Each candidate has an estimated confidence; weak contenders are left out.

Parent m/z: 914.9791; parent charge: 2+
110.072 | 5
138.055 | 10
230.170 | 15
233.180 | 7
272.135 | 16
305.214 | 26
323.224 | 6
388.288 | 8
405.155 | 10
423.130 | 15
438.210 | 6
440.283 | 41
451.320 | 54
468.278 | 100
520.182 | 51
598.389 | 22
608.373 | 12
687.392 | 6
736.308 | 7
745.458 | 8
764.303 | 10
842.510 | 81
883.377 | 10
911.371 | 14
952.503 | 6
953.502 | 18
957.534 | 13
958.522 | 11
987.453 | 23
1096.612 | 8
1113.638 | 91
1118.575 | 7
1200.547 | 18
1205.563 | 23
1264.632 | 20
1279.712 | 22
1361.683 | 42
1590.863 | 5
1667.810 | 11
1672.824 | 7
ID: (tmtpro)-YPC(triox)RDPFFK(tmtpro)
How sure: 0.90
PTMs: a TMTpro tag on the N-terminus, trioxidation on C3 and a TMTpro tag on K9 | Formula: C72[13C]14H127N15[15N]4O22S | Calculated mass: 1827.9475 Da | Backbone bonds with an ion: 8 of 8 | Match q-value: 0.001 | Taxon: Homo sapiens | Observed mass: 1827.944 Da | Residues the ladder does not order: none
Peak assignments: 272.14 int RD; 305.21 intact tag; 405.16 int PC(triox)R; 423.13 int C(triox)RD; 440.28 a1; 451.32 y1; 468.28 b1; 520.18 int PC(triox)RD; 598.39 y2; 745.46 y3; 764.30 int PC(triox)RDPF; 842.51 y4; 957.53 y5; 987.45 b5; 1096.61 y6-NH3; 1113.64 y6; 1264.63 y7; 1361.68 y8

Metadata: Organism: Homo sapiens. Heart tissue reduced/alkylated (TCEP, chloroacetamide), SP3 Lys-C/trypsin digestion, TiO2 then Fe-NTA phosphopeptide enrichment, TMTpro labelling, high-pH reversed-phase fractionation into 12 fractions, nanoLC C18 on Q Exactive HF-X, DDA top15 HCD. Digest: trypsin. For these measurements the instrument was Q Exactive HF-X. These are deconvoluted peaks, so an ion of higher charge, the precursor included, can appear at its 1+ m/z.